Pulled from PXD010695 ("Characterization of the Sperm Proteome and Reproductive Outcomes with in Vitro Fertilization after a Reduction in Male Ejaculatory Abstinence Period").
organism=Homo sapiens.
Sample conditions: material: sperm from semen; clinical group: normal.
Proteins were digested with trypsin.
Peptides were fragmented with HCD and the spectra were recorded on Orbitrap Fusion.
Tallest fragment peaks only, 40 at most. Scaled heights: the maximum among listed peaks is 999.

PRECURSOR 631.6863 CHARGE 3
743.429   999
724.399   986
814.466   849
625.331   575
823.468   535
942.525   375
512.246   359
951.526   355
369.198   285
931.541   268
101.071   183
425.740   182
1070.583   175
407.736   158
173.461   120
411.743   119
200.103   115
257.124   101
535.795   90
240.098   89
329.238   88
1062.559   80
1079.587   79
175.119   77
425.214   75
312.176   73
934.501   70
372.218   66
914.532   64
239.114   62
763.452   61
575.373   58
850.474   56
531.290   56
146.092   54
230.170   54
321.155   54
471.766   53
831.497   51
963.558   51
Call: [TMT6plex]-VWDLAQQVVLSSYR
How sure: 99%
Modified residues: a TMT 6/10/11-plex tag on the N-terminus | Chemical formula: C84[13C]4H138N21[15N]O24 | Calculated mass: 1892.0359 Da | Precursor error: +0.6 ppm | Bond coverage: 10 of 13 | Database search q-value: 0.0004 | Observed mass: 1892.037 Da | Residues the ladder does not order: W2-L4, S12-Y13
Ion assignments: 101.071 immonium Q | 175.119 y1 | 200.103 internal AQ | 230.170 tag ion | 257.124 internal QQ | 321.155 y2-17 | 329.238 b1 | 425.214 y3 | 512.246 y4 | 531.290 y9-18^2+ | 625.331 y5 | 724.399 y6 | 743.429 b4 | 814.466 b5 | 823.468 y7 | 914.532 a6 | 934.501 y8-17 | 942.525 b6 | 951.526 y8 | 1062.559 y9-17 | 1070.583 b7 | 1079.587 y9
Probable co-eluting peptide: [TMT6plex]-GAHQNIIPASTGAAK[TMT6plex] [z=3] - 575.373 y4 | 763.452 y6 | 850.474 b6 | 931.541 y8 | 963.558 b7